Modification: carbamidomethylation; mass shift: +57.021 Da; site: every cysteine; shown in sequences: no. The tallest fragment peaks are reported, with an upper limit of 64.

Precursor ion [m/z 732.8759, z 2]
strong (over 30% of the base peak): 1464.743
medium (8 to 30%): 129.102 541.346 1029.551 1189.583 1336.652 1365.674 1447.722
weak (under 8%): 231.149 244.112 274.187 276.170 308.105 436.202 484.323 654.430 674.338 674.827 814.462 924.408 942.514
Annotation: 274.187 [y2+], 276.170 [b2+], 436.202 [b3+], 484.323 [y4+], 541.346 [y5+], 654.430 [y6+], 674.338 [b11++], 814.462 [y7+], 924.408 [b7+], 942.514 [y8+], 1029.551 [y9+], 1189.583 [y10+], 1336.652 [y11+], 1464.743 [precursor+]
Proposed sequence: KFCSQCIGPIRV
Probability: 0.99
Modified residues: only the fixed ones; Calculated mass: 1463.7377 Da; Explained intensity: 77%; Backbone bonds with an ion: 10 of 11; Organism: Nematostella vectensis; Residues the ladder does not order: P9-I10

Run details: The sample analysed here came from Nematostella vectensis. Proteolysis: trypsin. The instrument was Q Exactive. Peaks come from MaxQuant's processed lists, in which most multiply charged fragments are given as 1+.